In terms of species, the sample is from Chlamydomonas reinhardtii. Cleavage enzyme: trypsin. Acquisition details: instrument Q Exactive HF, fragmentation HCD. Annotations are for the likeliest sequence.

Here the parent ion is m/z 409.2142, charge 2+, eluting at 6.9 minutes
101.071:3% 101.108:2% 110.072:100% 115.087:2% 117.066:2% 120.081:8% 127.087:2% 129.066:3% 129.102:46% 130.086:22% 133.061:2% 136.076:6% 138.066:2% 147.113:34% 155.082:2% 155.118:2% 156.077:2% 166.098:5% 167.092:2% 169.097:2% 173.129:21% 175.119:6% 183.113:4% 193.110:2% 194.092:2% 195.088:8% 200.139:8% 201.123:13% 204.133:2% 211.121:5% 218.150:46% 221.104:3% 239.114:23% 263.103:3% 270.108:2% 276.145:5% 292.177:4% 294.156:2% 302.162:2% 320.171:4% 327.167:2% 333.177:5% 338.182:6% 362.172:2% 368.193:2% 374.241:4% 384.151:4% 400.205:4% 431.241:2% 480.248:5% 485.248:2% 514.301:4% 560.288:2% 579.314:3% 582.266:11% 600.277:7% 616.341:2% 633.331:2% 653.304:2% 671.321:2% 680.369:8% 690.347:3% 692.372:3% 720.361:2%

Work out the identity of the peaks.
Imm-H (110.072) | y2+ (218.150) | y1-H2O+ (129.102) | y1+ (147.113) | b2+ (239.114) | y1-NH3+ (130.086) | y2-NH3+ (201.123) | b5-H2O+ (582.266) | y2-H2O+ (200.139) | Imm-F (120.081) | b5+ (600.277) | b3+ (338.182) | y4+ (480.248) | y3+ (333.177) | a2+ (211.121) | precursor-H2O++ (400.205) | b3-H2O+ (320.171) | y5+ (579.314) | b2-H2O+ (221.104) | internal FD (263.103) | Imm-K (101.108) | internal VFD (362.172) | b6-H2O+ (653.304) | b4+ (485.248) | b6+ (671.321)

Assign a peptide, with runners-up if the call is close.
HTVFDAK
Estimated confidence: confident, 99%